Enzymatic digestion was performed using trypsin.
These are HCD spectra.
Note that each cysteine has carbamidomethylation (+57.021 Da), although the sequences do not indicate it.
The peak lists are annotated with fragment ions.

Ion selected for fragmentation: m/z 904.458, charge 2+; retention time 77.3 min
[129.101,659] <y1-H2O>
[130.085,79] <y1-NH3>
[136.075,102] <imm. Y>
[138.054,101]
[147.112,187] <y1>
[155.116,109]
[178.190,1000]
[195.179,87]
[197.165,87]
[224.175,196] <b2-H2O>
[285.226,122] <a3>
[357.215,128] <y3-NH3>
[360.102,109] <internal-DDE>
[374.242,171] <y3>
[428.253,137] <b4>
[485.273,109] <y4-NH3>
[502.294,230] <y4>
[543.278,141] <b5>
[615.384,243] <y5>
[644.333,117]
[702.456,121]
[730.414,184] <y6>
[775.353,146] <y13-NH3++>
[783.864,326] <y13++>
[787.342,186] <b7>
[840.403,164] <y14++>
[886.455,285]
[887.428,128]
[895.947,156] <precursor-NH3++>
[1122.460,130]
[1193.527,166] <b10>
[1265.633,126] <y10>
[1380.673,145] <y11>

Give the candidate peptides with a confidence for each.
KLADDEDYKDIQNLK
Estimated confidence: 99%
Other candidates: none

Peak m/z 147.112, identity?
m/z 147.112 is assigned as y1, that is, the last residue (K), charge 1+.

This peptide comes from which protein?
Spectrin alpha chain, erythrocytic 1 (SPTA1, P02549), residues 603 to 617.

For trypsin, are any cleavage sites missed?
2 altogether: after K1 and K9.

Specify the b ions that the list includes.
b4, b5, b7 and b10.